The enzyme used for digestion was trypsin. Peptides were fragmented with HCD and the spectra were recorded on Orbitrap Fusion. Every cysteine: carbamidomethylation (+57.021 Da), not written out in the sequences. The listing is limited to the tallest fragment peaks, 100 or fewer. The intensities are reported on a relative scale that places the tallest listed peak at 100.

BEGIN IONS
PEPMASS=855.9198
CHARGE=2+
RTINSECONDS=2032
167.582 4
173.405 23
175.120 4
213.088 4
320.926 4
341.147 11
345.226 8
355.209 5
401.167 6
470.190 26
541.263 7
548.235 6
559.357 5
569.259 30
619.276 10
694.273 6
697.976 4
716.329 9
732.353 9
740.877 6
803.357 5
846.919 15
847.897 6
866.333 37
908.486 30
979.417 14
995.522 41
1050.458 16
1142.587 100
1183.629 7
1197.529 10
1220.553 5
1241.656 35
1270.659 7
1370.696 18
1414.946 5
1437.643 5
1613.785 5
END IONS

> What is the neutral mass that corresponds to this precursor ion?
1709.825 Da, obtained as 2 × (m/z − 1.00728).

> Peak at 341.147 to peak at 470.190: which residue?
The observed gap, 129.043, agrees with the residue mass of glutamate (E), 129.043.

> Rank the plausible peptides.
PDQEVFSGYETIAVR
Confidence: 99%
Alternatives: none found

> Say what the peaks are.
m/z 175.120: y1
m/z 213.088: b2
m/z 341.147: b3
m/z 345.226: y3
m/z 470.190: b4
m/z 541.263: a5
m/z 559.357: y5
m/z 569.259: b5
m/z 716.329: b6
m/z 740.877: y13-H2O++
m/z 803.357: b7
m/z 846.919: p-H2O++
m/z 908.486: y8
m/z 995.522: y9
m/z 1142.587: y10
m/z 1241.656: y11
m/z 1370.696: y12
m/z 1437.643: b13
m/z 1613.785: y14